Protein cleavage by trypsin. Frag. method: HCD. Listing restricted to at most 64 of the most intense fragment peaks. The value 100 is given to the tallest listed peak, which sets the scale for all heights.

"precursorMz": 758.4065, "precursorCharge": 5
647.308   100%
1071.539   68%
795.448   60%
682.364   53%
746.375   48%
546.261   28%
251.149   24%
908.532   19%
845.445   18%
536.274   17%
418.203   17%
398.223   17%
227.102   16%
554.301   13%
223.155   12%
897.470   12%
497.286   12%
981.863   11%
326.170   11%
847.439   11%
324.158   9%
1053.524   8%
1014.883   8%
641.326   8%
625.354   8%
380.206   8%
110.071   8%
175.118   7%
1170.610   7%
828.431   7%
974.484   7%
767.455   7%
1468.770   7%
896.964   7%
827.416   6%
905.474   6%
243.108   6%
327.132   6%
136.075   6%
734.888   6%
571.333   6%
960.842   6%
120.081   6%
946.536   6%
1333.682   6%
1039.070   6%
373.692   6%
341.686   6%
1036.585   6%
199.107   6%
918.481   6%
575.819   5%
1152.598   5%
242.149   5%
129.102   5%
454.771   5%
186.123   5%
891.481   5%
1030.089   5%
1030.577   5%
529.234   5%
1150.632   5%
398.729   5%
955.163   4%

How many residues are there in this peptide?
Residue count: 32.

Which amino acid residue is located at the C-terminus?
Arginine, written R.

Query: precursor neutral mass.
The expression (m/z − 1.00728) × 5 evaluates to 3786.996 Da.

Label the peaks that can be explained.
175.118 [y1], 418.203 [y3], 546.261 [y4], 647.308 [y5], 324.158 [y5^2], 746.375 [y6], 373.692 [y6^2], 845.445 [y7], 974.484 [y8], 1071.539 [y9], 536.274 [y9^2], 1170.610 [y10], 1333.682 [y11], 251.149 [b2], 497.286 [b4], 554.301 [b5], 682.364 [b6], 341.686 [b6^2], 795.448 [b7], 908.532 [b8], 454.771 [b8^2], 1036.585 [b9], 1150.632 [b10], 575.819 [b10^2], 625.354 [b11^2], 1039.070 [b18^2], 981.863 [b25^3], 1014.883 [b26^3], 529.234 [y4-NH3], 1053.524 [y9-H2O], 1152.598 [y10-H2O], 380.206 [b3-H2O], 223.155 [a2], 767.455 [a7], 199.107 [internal-PE-CO], 227.102 [internal-PE], 242.149 [internal-QL], 243.108 [internal-QN], 326.170 [internal-VPE], 327.132 [internal-YY], 110.071 [imm H], 120.081 [imm F], 136.075 [imm Y]

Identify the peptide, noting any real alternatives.
1. HLFVGQLIQNVGPIRAFWSKYYVPEVVTQNER | high, 99%

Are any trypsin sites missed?
Yes: after R15 and K20 (2 in all).

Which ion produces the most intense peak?
The peak at m/z 647.308 is y5: the last 5 residues (TQNER), charge 1+.

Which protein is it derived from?
N-acetyllactosaminide beta-1,3-N-acetylglucosaminyltransferase 3 (B3GNT3, Q9Y2A9), residues 232 to 263.